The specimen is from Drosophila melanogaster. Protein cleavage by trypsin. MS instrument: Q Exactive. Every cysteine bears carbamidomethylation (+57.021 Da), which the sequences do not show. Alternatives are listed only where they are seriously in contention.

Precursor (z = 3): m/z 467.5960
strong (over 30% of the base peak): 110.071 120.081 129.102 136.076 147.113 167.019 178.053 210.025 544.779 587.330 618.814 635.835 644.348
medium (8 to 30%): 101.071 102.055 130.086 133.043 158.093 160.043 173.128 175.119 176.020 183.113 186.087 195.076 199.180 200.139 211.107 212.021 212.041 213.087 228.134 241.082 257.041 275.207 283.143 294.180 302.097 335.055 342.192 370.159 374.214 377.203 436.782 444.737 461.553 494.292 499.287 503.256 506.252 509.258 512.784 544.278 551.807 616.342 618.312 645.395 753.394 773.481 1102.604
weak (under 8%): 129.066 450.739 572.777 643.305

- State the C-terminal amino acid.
  Lysine (K)

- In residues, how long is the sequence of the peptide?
  A total of 12 residues.

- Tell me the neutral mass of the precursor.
  (m/z − 1.00728) × 3 = 1399.766 Da.

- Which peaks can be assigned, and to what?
  y1-H2O 129.10; y1 147.11; y11++ 644.35; y10++ 587.33; y11-NH3++ 635.84; y1-NH3 130.09; b2 228.13; y2 275.21; y7++ 436.78; b2-NH3 211.11; y6 773.48; y5 645.40; imm. Q 101.07; y9++ 551.81; y8++ 494.29; imm. E 102.06; a2 200.14; internal-KEQI 499.29; internal-ADD 302.10; y9 1102.60

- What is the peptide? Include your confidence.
  1. LNADDVKEQIKK: 0.99

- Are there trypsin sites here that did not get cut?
  Cleavage did not occur after K7 and K11; the total is 2.

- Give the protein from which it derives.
  Small ribosomal subunit protein uS15 (RpS13, Q03334), residues 28 to 39.